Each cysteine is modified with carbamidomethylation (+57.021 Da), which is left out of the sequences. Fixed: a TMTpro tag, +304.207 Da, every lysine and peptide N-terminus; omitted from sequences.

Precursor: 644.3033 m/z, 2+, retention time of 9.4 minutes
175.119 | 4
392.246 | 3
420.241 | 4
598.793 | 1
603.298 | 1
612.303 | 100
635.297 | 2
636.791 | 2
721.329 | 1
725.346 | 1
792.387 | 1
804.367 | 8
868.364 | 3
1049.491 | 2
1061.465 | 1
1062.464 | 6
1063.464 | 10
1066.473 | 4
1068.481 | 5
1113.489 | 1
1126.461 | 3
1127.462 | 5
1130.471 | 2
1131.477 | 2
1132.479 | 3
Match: DM(ox)GTMQER
Confidence: moderate
Measured neutral mass: 1286.592 Da
Fragment annotation:
175.119 | 4 "y1"
392.246 | 3 "a1"
420.241 | 4 "b1"
598.793 | 1 "?"
603.298 | 1 "?"
612.303 | 100 "prec-CH4SO 2+"
635.297 | 2 "prec-H2O 2+"
636.791 | 2 "?"
721.329 | 1 "y6"
725.346 | 1 "b4"
792.387 | 1 "b5-CH4SO"
804.367 | 8 "y7-CH4SO"
868.364 | 3 "y7"
1049.491 | 2 "b7-CH4SO"
1061.465 | 1 "?"
1062.464 | 6 "?"
1063.464 | 10 "?"
1066.473 | 4 "?"
1068.481 | 5 "?"
1113.489 | 1 "b7"
1126.461 | 3 "?"
1127.462 | 5 "?"
1130.471 | 2 "?"
1131.477 | 2 "?"
1132.479 | 3 "?"

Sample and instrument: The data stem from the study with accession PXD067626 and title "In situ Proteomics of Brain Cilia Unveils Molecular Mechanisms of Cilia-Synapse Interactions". The sample under study is from Mus musculus. Experimental condition: extract: streptavidin-enriched biotinylated proteins; fraction: fraction 2. Proteolytic enzyme: trypsin. Fragmentation type: HCD.